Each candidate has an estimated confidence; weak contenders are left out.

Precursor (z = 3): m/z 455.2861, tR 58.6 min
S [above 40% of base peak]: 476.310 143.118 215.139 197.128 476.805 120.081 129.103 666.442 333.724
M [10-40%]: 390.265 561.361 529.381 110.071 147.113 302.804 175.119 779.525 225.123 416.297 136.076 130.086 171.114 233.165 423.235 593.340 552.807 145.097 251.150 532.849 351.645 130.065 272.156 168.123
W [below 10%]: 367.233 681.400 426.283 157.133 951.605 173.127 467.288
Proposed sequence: ELGITALHIKLR, very high, 99%
Mods: none | Chemical formula: C62H110N18O16 | Monoisotopic mass: 1362.8347 Da | Intensity explained: 57% | Cleavages seen: 8 of 11 | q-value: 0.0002 | Protein match: Small ribosomal subunit protein uS11 (Rps14, P62264) | Taxon: Mus musculus | Measured neutral mass: 1362.836 Da | Order not fixed by the main ion series: E1-L2, T5-A6, K10-L11
Annotation:
110.071 imm. H
143.118 int LG-CO
171.114 int LG
175.119 y1
215.139 a2
225.123 b2-H2O
251.150 int LH
333.724 y5++
390.265 y6++
416.297 y3
423.235 int TALH
476.310 y8++
529.381 y4
532.849 y9++
561.361 y10++
666.442 y5
779.525 y6
951.605 y8

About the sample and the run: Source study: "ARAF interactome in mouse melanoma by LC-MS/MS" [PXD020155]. In terms of species, the sample is from Mus musculus. Sample details: strain: NRAS-mutated mouse melanoma cells; material: cultured melanoma cells; medium: HAM F-12 with 10% fetal bovine serum; extract: anti-ARAF immunoprecipitation, on-bead tryptic digest. Protein cleavage by trypsin. The measurements used Q Exactive HF-X as the mass spectrometer and HCD for fragmentation.